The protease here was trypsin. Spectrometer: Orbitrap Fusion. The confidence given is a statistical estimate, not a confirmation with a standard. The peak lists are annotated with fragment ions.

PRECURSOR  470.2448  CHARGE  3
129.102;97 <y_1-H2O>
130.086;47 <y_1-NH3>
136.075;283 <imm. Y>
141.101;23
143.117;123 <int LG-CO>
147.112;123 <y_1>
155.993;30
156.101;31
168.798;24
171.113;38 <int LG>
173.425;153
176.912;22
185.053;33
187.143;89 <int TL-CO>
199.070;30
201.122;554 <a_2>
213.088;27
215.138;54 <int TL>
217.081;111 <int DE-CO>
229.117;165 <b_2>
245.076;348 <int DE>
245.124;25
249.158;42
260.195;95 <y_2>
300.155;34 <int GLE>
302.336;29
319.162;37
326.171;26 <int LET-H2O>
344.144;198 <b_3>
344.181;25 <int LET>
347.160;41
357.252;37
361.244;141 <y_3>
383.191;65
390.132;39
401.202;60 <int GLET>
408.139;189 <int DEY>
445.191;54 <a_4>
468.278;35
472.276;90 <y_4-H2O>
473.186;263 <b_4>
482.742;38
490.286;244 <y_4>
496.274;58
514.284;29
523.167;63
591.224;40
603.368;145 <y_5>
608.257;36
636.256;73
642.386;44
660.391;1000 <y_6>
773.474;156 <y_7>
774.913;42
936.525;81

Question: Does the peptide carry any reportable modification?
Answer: None to report.

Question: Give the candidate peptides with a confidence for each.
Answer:
1. DIDEYLGLETLK (99%)